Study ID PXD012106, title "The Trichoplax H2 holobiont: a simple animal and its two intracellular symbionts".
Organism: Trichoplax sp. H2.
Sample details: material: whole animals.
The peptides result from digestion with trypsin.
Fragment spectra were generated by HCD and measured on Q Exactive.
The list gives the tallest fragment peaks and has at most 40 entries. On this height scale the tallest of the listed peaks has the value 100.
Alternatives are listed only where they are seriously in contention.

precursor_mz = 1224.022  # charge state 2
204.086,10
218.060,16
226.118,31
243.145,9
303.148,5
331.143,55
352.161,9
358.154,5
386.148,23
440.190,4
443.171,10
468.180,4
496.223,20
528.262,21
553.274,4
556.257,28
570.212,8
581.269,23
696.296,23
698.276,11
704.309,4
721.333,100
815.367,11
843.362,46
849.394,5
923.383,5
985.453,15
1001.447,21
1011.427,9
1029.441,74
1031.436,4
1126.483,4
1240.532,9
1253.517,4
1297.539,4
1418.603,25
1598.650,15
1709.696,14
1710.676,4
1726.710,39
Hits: {"DASGHLDFWPNGGEDQPQC[Carbamidomethyl]GLF": "99%"}
Modified residues: carbamidomethylation on C19 | Calculated mass: 2446.0284 Da | Share of listed intensity explained: 85% | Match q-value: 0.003 | Measured neutral mass: 2446.029 Da | Order taken from the database: D1-H5, G12-D15, P17-Q18, C19-F22
Annotated peaks:
internal-C[Carbamidomethyl]G	218.060
internal-QP	226.118
internal-C[Carbamidomethyl]GL	331.143
internal-PQC[Carbamidomethyl]	386.148
a5	440.190
internal-PQC[Carbamidomethyl]G	443.171
b5	468.180
y4	496.223
a6	553.274
internal-PQC[Carbamidomethyl]GL	556.257
internal-PNGGED	570.212
b6	581.269
b7	696.296
y6-NH3	704.309
y6	721.333
a8	815.367
b8	843.362
y7	849.394
a9	1001.447
b9-H2O	1011.427
b9	1029.441
b10	1126.483
b11	1240.532
y13	1418.603
b15	1598.650
b16-NH3	1709.696
b16	1726.710